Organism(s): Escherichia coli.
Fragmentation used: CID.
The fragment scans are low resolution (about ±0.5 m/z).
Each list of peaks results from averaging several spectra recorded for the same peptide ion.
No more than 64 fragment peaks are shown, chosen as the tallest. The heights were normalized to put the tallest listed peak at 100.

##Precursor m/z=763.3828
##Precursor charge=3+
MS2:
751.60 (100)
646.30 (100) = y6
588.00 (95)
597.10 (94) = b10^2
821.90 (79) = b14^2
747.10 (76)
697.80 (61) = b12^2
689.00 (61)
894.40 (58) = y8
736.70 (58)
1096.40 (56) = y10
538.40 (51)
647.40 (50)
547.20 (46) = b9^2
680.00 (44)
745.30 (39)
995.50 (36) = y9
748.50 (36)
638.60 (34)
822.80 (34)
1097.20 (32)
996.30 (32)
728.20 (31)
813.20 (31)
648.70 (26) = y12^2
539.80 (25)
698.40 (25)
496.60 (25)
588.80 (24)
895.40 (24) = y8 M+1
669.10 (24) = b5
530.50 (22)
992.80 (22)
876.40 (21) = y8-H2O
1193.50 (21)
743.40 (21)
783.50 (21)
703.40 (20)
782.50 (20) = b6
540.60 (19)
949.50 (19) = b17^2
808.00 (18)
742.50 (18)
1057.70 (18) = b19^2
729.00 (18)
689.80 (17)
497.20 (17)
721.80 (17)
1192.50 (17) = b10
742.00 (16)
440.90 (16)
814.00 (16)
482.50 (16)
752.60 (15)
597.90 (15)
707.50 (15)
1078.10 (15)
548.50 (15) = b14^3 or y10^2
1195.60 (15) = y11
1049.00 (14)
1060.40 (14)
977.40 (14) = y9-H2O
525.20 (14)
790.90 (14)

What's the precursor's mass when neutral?
With 1.00728 as the proton mass, (m/z − 1.00728) × 3 = 2287.127 Da.

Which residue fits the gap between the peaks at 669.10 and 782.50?
Peak-to-peak difference 113.40; matches leucine or isoleucine (L/I), residue mass 113.08.

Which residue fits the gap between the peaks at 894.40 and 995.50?
The observed gap, 101.10, agrees with the residue mass of threonine (T), 101.05.

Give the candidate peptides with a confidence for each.
HRYPDLPITVTTM[Oxidation]TPTGSER
Certainty: 99%
Alternative assignments: none

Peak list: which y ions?
y6, y8, y9, y10, y11 and y12.

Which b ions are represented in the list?
b5, b6, b9, b10, b12, b14, b17 and b19.

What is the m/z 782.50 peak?
Identity of m/z 782.50: b6 - the first 6 residues (HRYPDL), charge 1+.

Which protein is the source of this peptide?
3-deoxy-D-manno-octulosonic acid transferase (waaA, P0AC75), residues 73 to 92.